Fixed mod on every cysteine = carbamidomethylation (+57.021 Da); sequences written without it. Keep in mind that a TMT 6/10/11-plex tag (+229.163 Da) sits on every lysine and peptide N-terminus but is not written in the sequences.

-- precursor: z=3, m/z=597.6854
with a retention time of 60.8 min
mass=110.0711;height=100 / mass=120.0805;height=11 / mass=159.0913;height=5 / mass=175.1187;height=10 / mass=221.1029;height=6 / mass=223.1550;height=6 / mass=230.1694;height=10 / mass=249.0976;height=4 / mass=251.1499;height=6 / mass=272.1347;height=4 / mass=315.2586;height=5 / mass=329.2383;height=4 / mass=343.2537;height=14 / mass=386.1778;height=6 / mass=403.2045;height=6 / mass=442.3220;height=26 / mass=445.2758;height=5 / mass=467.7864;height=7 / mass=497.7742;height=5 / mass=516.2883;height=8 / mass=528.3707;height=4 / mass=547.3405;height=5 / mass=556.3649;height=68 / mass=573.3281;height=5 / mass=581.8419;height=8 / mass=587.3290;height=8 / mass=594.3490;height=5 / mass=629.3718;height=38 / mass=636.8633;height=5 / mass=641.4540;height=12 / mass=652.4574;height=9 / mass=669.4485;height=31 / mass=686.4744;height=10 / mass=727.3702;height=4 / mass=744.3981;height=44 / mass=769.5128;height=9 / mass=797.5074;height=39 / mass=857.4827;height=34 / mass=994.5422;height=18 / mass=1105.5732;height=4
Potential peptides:
1. LVNLQHLDLLNNR | 99%
Modifications: only the fixed ones; Formula: C76[13C]4H136N23[15N]O22; Mass error: -1.2 ppm; Cleavages seen: 11 of 12; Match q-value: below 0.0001; Source protein: Leucine-rich repeat-containing protein 59 (Lrrc59, Q922Q8); Position in protein: 84-96; Order taken from the database: none
Explained peaks: 175.1187 -> y1, 403.2045 -> y3, 516.2883 -> y4, 629.3718 -> y5, 744.3981 -> y6, 857.4827 -> y7, 994.5422 -> y8, 497.7742 -> y8++, 343.2537 -> b1, 442.3220 -> b2, 556.3649 -> b3, 669.4485 -> b4, 797.5074 -> b5, 467.7864 -> b6++, 581.8419 -> b8++, 272.1347 -> y2-NH3, 386.1778 -> y3-NH3, 727.3702 -> y6-NH3, 1105.5732 -> y9-NH3, 573.3281 -> b8-NH3++, 315.2586 -> a1, 528.3707 -> a3, 641.4540 -> a4, 769.5128 -> a5, 223.1550 -> HL-CO internal, 251.1499 -> HL internal, 110.0711 -> imm. H, 230.1694 -> cleaved tag

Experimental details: Source species: Mus musculus. enzyme=trypsin. Mass spectrometer Orbitrap Exploris 240, fragmentation HCD.